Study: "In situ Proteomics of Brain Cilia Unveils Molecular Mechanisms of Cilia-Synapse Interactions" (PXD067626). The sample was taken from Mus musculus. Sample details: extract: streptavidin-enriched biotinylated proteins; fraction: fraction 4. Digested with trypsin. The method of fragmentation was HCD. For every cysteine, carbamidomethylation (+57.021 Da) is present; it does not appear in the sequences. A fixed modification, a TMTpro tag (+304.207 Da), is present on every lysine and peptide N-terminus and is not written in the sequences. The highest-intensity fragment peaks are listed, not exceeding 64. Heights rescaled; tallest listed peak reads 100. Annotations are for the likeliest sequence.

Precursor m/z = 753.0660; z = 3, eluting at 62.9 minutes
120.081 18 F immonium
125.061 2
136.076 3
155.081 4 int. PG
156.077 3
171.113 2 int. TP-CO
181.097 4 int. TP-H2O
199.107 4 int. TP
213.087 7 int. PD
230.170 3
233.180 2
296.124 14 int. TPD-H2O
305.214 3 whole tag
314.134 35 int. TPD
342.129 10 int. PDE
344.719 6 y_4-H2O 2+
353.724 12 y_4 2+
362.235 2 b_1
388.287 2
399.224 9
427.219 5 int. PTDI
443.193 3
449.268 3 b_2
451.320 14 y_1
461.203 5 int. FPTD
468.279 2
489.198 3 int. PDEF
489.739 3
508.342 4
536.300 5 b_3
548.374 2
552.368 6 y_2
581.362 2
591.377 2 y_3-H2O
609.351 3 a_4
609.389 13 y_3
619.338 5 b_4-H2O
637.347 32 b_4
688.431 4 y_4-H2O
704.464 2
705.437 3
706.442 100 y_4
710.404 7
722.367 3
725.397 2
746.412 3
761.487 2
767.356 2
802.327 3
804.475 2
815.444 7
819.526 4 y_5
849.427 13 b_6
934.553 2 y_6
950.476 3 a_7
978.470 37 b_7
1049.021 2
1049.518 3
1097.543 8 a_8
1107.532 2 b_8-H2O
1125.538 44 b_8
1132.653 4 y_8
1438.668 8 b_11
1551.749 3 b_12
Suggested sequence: GSSTPDEFPTDIPGTK
Chance of being right: 99%
Modifications: only the fixed ones
Formula: C87[13C]14H159N19[15N]4O34
Monoisotopic mass: 2256.1771 Da
Intensity explained: 85%
Cleavages seen: 13 of 15
Observed mass: 2256.176 Da
Cleavage: one end was not made by the enzyme
Residues whose order the peaks leave open: P5-D6, P9-T10